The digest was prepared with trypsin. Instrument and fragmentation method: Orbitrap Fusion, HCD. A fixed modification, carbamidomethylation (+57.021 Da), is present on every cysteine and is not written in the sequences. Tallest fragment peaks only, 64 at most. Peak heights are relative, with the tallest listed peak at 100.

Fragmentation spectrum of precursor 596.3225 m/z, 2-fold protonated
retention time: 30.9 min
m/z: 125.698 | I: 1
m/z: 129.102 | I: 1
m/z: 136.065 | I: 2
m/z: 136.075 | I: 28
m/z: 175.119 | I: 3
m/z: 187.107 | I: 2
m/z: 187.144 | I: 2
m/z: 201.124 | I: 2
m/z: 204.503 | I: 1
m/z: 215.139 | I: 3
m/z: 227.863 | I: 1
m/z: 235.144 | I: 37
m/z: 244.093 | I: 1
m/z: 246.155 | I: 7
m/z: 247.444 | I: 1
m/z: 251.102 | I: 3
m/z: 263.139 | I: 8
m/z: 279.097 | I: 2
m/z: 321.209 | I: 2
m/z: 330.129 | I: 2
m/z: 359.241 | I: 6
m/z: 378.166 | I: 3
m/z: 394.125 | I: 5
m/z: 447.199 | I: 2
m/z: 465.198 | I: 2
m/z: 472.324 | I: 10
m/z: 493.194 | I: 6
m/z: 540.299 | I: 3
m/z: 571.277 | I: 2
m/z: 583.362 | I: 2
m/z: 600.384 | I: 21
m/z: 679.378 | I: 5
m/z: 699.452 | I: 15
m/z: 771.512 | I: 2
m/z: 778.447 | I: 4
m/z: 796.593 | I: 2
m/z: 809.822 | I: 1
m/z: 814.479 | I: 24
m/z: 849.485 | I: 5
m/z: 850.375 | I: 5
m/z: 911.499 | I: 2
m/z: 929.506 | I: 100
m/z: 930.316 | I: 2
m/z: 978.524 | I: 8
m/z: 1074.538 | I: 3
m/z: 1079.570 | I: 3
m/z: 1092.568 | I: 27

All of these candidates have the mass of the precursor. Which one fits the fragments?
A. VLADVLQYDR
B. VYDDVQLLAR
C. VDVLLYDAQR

Choice B, VYDDVQLLAR.

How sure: near certain, 99%
Explained peaks:
ion	m/z
imm Y	136.075
y1+	175.119
a2+	235.144
y2+	246.155
int. YD-CO	251.102
b2+	263.139
int. YD	279.097
int. DDV	330.129
y3+	359.241
b3+	378.166
int. YDD	394.125
a4+	465.198
y4+	472.324
b4+	493.194
y5-NH3+	583.362
y5+	600.384
y6+	699.452
y7+	814.479
y8-H2O+	911.499
y8+	929.506
y9+	1092.568
Further peaks fit a co-eluting peptide: ITEAVYLVER (2+), giving b2+ 215.139, y5+ 679.378, y6+ 778.447, y7+ 849.485, y8+ 978.524, y9+ 1079.570